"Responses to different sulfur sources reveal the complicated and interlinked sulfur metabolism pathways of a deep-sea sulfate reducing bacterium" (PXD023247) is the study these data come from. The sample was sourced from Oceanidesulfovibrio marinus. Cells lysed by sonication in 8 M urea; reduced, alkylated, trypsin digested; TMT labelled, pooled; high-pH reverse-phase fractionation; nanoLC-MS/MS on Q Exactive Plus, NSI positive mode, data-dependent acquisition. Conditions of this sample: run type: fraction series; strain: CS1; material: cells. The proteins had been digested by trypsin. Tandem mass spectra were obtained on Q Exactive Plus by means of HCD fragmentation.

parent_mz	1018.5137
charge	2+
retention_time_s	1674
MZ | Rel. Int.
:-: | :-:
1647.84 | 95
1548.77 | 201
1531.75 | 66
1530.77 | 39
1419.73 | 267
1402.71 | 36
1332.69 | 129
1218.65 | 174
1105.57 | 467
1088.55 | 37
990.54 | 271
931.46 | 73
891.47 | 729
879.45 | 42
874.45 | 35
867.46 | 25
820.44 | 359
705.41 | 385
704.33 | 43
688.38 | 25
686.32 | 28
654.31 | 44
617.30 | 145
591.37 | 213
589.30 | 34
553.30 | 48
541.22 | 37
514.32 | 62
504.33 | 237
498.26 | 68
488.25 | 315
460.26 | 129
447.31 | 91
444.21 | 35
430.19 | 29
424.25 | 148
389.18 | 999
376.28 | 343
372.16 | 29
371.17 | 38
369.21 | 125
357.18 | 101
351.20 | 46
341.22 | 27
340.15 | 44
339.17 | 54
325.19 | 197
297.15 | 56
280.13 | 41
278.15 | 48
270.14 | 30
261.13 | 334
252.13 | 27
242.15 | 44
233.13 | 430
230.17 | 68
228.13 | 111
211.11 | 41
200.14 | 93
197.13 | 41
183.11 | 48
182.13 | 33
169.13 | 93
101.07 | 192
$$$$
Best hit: M(+15.99)IQVESNLDVADNSGAK(+229.16) (confidence 0.99)
Mods: oxidation on M1 and a TMT 6/10/11-plex tag on K17
Mass error: +1.7 ppm
Matched intensity: 91%
Backbone bonds with an ion: 15 of 16
Source protein: Large ribosomal subunit protein uL14 (rplN, A0A6P1ZDW1)
Location: 1-17
Species: Oceanidesulfovibrio marinus
Precursor neutral mass: 2035.013 Da
Order not fixed by the main ion series: M1-I2
Peaks accounted for: b3 at 389.18, y7 at 891.47, y9 at 1105.57, a2 at 233.13, y5 at 705.41, y6 at 820.44, y1 at 376.28, b2 at 261.13, b4 at 488.25, y8 at 990.54, y12 at 1419.73, y3 at 504.33, y4 at 591.37, y13 at 1548.77, b3-CH4SO at 325.19, imm Q at 101.07, y10 at 1218.65, b4-CH4SO at 424.25, b5 at 617.30, a4 at 460.26, y11 at 1332.69, QV internal at 228.13, QVE internal at 357.18, y14 at 1647.84, QV-CO internal at 200.14, y2 at 447.31, b8 at 931.46, whole tag at 230.17, y13-NH3 at 1531.75, QVE-H2O internal at 339.17, b5-CH4SO at 553.30, IQ internal at 242.15, b6 at 704.33, y15-H2O^2+ at 879.45, b2-CH4SO at 197.13, y13-H2O at 1530.77, b3-H2O at 371.17, y9-NH3 at 1088.55, y12-NH3 at 1402.71, y7-NH3 at 874.45, QVES internal at 444.21, a5 at 589.30, VESN internal at 430.19, b3-NH3 at 372.16, b6-H2O at 686.32, IQV internal at 341.22, y5-NH3 at 688.38, b8-CH4SO at 867.46